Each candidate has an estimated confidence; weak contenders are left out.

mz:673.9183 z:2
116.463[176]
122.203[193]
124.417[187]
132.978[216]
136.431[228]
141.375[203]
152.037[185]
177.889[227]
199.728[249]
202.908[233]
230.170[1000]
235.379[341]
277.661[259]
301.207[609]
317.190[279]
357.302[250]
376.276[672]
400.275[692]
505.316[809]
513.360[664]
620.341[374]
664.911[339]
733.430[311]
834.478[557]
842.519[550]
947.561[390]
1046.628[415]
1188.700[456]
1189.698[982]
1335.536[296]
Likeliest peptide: [TMT6plex]-AVLTIDEK[TMT6plex] - 0.99
Modifications: a TMT 6/10/11-plex tag on the N-terminus and a TMT 6/10/11-plex tag on K8
Chemical formula: C55[13C]8H109N11[15N]2O18
Monoisotopic mass: 1345.8223 Da
Error: -0.2 ppm
Fragment matches: 376.276 -> y1, 505.316 -> y2, 620.341 -> y3, 733.430 -> y4, 834.478 -> y5, 947.561 -> y6, 1046.628 -> y7, 301.207 -> b1, 400.275 -> b2, 513.360 -> b3, 842.519 -> b6, 664.911 -> prec-H2O^2, 230.170 -> intact tag

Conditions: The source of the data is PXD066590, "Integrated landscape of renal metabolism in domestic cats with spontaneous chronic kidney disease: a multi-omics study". The origin of the sample is Felis catus. Sample conditions: material: kidney medulla. Digestion enzyme: trypsin. What were the spectra measured on? Orbitrap Fusion Lumos.